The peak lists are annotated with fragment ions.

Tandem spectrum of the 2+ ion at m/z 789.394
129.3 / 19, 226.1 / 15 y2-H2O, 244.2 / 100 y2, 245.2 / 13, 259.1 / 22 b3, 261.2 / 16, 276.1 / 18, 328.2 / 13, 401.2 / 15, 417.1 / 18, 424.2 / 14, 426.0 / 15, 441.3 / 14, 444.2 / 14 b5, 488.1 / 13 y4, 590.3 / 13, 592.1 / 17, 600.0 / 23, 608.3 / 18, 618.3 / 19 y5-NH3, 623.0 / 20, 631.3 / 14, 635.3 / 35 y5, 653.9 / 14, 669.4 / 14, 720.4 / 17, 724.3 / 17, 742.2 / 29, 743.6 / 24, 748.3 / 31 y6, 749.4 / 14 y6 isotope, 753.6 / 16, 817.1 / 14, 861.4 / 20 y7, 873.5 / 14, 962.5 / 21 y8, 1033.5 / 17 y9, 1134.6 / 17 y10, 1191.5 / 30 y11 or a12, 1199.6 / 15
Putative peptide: SGNQGTATLIFEDPK
Estimated probability: 0.99
Close rivals: n/a
Modifications: none
Molecular formula: C68H108N18O25
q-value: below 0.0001
Protein match: Photosystem II reaction center Psb28 protein (psb28, Q112E8)
Location: 25-39
Precursor neutral mass: 1576.773 Da
Stretches of unproven order: S1-N3, Q4-G5, E12-D13, P14-K15

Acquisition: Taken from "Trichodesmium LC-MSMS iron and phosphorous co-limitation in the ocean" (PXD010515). The specimen is from Trichodesmium erythraeum IMS101. Recorded for this sample: strain: IMS101. The digesting enzyme was trypsin. The measurements were made on Orbitrap Fusion. Fragment m/z values are accurate only to about 0.5.